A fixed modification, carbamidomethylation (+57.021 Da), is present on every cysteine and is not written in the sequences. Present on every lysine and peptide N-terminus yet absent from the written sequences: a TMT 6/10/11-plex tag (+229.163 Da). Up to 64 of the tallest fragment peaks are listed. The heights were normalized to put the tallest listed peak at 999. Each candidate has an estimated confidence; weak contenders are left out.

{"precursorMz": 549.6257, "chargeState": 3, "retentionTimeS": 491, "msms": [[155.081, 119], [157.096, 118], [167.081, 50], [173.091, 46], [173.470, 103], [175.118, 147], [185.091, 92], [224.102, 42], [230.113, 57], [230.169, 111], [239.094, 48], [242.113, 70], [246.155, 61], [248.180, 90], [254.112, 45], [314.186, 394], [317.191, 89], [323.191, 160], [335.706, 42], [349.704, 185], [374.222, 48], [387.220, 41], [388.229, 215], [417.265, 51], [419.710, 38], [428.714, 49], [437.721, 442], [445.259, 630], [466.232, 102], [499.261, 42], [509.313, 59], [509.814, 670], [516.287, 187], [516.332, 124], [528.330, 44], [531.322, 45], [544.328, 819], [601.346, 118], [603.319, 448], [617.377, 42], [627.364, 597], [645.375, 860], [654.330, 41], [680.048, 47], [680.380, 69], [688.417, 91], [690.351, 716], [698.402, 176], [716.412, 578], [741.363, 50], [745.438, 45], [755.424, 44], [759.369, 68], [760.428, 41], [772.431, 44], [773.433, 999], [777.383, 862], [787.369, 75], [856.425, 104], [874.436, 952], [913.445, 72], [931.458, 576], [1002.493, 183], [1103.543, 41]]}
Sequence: SGAVTAGPSSSQAAAR, probability 0.99
Calculated mass: 1645.8587 Da; Share of listed intensity explained: 82%; Protein: DNA damage-inducible protein 1 (CTHT_0029630, G0S8E8); Organism: Chaetomium thermophilum
Peak labels:
y(1)	175.12
y(2)	246.16
y(3)	317.19
y(4)	388.23
y(5)	516.29
y(6)	603.32
y(7)	690.35
y(8)	777.38
y(9)	874.44
y(9)²⁺	437.72
y(10)	931.46
y(10)²⁺	466.23
y(11)	1002.49
y(12)	1103.54
b(2)	374.22
b(3)	445.26
b(4)	544.33
b(5)	645.38
b(6)	716.41
b(7)	773.43
y(5)-NH3	499.26
y(8)-H2O	759.37
y(9)-H2O	856.43
y(9)-H2O²⁺	428.71
y(10)-H2O	913.45
b(5)-H2O	627.36
b(6)-H2O	698.40
b(7)-H2O	755.42
a(3)	417.27
a(4)	516.33
a(5)	617.38
a(6)	688.42
a(7)	745.44
internal GP	155.08
internal PS-CO	157.10
internal PS-H2O	167.08
internal TA	173.09
internal PS	185.09
internal GPS-H2O	224.10
internal TAG	230.11
internal GPS	242.11
intact tag	230.17

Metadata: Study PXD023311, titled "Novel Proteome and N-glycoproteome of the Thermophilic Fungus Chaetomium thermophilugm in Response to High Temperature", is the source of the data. Organism(s): Thermochaetoides thermophila. Proteolysis: trypsin. Spectra were recorded on Q Exactive Plus using HCD fragmentation.